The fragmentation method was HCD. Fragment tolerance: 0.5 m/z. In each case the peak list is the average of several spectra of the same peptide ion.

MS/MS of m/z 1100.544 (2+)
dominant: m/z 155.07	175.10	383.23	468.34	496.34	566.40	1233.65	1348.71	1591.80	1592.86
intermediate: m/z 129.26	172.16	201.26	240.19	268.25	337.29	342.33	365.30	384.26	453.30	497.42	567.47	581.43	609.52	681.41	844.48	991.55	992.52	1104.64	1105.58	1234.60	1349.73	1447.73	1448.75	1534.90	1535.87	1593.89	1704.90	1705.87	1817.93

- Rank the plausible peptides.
  PGIDLLGSVDEIFYDIYDR
Estimated confidence: 99%

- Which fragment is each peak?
  155.07 b2, 175.10 y1, 240.19 a3, 268.25 b3, 365.30 b4-H2O, 383.23 b4, 384.26 b4 isotope, 453.30 y3, 468.34 a5, 496.34 b5, 497.42 b5 isotope, 566.40 y4, 567.47 y4 isotope, 581.43 a6, 609.52 b6, 681.41 y5, 844.48 y6, 991.55 y7, 992.52 y7 isotope, 1104.64 y8, 1105.58 y8 isotope, 1233.65 y9, 1234.60 y9 isotope, 1348.71 y10, 1349.73 y10 isotope, 1447.73 y11, 1448.75 y11 isotope, 1534.90 y12, 1535.87 y12 isotope, 1591.80 y13, 1592.86 y13 isotope, 1704.90 y14, 1705.87 y14 isotope, 1817.93 y15

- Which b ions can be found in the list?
  b2, b3, b4, b5 and b6.

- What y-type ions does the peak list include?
  y1, y3, y4, y5, y6, y7, y8, y9, y10, y11, y12, y13, y14 and y15.

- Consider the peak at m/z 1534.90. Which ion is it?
  The annotation at m/z 1534.90 is y12, which stands for the last 12 residues (SVDEIFYDIYDR), charge 1+.